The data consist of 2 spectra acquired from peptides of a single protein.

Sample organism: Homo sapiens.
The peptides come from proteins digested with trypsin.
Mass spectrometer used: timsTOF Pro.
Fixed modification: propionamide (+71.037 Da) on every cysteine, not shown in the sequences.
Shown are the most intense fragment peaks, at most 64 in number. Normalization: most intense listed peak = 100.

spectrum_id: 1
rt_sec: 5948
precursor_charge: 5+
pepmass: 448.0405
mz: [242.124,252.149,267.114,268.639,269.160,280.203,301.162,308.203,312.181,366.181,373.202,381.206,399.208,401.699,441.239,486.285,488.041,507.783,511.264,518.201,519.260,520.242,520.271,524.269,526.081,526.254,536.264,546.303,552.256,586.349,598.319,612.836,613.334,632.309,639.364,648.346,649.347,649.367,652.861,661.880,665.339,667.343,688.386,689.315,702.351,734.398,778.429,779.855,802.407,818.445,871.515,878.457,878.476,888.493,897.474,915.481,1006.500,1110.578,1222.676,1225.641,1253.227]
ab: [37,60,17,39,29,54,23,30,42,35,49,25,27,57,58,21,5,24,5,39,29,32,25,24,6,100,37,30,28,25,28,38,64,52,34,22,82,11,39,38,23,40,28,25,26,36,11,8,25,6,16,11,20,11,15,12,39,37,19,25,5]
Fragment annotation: 526.254 b5 | 649.347 y5 | 613.334 b16^3+ | 441.239 y11^3+ | 401.699 b7^2+ | 312.181 y2 | 268.639 y4^2+ | 612.836 y10^2+ | 536.264 y4 | 1110.578 y9-17 | 546.303 b10-18^2+ | 552.256 PGPHY internal | 399.208 y3 | 381.206 y3-18 | 802.407 b7 | 689.315 b6 | 665.339 PGPHYL internal | 1222.676 b11 | 897.474 b8-18 | 915.481 b8 | 511.264 PHYL internal
Candidate peptides: {"HPGPHYLLPPIHEVIHSHR": "90%"}

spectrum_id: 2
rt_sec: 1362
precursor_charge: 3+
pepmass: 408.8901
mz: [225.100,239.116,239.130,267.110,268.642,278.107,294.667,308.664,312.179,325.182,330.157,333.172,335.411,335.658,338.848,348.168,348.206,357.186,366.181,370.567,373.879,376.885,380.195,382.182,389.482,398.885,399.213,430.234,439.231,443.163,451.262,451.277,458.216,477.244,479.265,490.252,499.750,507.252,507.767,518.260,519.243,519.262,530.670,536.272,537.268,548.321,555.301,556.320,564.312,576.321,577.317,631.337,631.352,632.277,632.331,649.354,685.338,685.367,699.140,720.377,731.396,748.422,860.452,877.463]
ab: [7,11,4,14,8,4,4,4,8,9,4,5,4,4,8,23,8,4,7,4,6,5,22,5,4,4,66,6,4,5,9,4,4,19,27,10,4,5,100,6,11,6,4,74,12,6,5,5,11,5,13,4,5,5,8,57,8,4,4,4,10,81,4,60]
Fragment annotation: 507.767 y8^2+ | 748.422 y6 | 536.272 y4 | 399.213 y3 | 877.463 y7 | 649.354 y5 | 479.265 IHEV internal | 348.168 HEV-18 internal | 380.195 IHE internal | 477.244 b4 | 267.110 HE internal | 519.243 y4-17 | 564.312 y9^2+ | 239.116 HE-28 internal | 731.396 y6-17 | 325.182 y5^2+ | 632.331 y5-17 | 268.642 y4^2+ | 338.848 y8^3+ | 348.206 b3 | 312.179 y2 | 366.181 HEV internal | 225.100 HS internal | 430.234 y7-18^2+ | 518.260 y4-18 | 548.321 a5 | 555.301 y9-18^2+ | 382.182 y3-17 | 576.321 b5 | 860.452 y7-17 | 239.130 b4^2+ | 631.337 y5-18 | 439.231 y7^2+
Candidate peptides: {"PIHEVIHSHR": "99%"}

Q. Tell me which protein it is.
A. Hyaluronan and proteoglycan link protein 2 (HAPLN2, Q9GZV7).

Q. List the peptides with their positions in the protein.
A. HPGPHYLLPPIHEVIHSHR (31-49), PIHEVIHSHR (40-49).

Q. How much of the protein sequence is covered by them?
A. They cover 6% of the protein, 19 of its 340 residues.